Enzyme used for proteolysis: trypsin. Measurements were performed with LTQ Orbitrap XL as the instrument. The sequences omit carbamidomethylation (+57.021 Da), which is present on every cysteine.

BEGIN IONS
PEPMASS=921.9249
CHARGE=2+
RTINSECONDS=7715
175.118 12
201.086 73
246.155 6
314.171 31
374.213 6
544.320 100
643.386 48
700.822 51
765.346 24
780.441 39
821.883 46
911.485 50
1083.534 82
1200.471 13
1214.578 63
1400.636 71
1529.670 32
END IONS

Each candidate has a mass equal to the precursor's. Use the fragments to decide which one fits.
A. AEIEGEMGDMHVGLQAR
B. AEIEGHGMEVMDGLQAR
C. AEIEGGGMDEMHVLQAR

AEIEGEMGDMHVGLQAR, choice A.

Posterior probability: 0.99
Assignments: 175.12 y1 | 201.09 b2 | 246.16 y2 | 314.17 b3 | 374.21 y3 | 544.32 y5 | 643.39 y6 | 700.82 y13^2+ | 765.35 y14^2+ | 780.44 y7 | 821.88 y15^2+ | 911.49 y8 | 1083.53 y10 | 1200.47 b11 | 1214.58 y11 | 1400.64 y13 | 1529.67 y14